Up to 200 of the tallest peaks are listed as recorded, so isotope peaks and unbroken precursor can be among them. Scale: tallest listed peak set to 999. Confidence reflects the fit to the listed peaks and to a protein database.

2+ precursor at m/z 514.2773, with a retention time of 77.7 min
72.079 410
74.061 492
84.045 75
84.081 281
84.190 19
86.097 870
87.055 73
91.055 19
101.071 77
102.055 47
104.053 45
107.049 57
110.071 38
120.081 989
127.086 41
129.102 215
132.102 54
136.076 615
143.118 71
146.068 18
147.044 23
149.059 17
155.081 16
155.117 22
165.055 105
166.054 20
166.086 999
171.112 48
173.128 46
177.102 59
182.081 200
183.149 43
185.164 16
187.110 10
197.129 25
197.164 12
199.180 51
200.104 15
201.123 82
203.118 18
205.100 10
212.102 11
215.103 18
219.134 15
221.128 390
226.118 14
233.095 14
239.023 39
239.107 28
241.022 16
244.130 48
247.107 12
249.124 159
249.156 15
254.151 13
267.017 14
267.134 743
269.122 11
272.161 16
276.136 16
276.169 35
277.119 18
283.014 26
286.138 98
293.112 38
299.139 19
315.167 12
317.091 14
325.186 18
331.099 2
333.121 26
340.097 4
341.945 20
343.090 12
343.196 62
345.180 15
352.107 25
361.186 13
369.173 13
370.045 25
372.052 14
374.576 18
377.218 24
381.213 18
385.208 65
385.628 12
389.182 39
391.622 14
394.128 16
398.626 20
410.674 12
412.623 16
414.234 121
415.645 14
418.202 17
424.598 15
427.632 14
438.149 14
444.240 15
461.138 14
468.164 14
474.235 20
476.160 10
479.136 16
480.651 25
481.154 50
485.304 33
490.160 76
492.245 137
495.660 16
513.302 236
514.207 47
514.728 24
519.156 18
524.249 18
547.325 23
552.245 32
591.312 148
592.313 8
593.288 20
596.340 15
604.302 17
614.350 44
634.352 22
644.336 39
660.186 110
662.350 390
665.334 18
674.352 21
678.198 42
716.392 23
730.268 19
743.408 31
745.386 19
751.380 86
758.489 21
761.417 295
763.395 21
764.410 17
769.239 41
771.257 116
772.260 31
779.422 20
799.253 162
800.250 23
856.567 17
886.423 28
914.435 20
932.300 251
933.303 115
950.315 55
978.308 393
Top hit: TFKDVAVTF
Estimated confidence: very strong
PTMs: none
Precursor mass error: +1.4 ppm
Backbone bonds with an ion: 7 of 8
Protein: Zinc finger protein 550 (ZNF550, Q7Z398)
Location: 13-21
Residues whose order the peaks leave open: T1-F2
Labelled peaks: y(1) 166.086; y(2) 267.134; y(7) 779.422; b(2) 249.124; b(3) 377.218; b(4) 492.245; b(5) 591.312; b(6) 662.350; b(7) 761.417; b(7)++ 381.213; b(4)-H2O 474.235; b(6)-H2O 644.336; b(7)-H2O 743.408; a(1) 74.061; a(2) 221.128; a(6) 634.352; int. VA-CO 143.118; int. VA 171.112; int. VT-CO 173.128; int. VT 201.123; int. DV 215.103; int. KD 244.130; int. AVT-H2O 254.151; int. AVT 272.161; int. FK 276.169; int. DVA 286.138; int. KDV 343.196; int. DVAV 385.208; int. KDVA 414.234; imm. V 72.079; imm. K-NH3 84.081; imm. F 120.081; b(5) 13C 592.313

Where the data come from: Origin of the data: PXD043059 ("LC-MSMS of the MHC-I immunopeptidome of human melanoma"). The material is from Homo sapiens. Experimental condition: extract: MHC class I immunoprecipitated peptides. The analysis was done without digesting the sample with a protease. Spectrometer: orbitrap.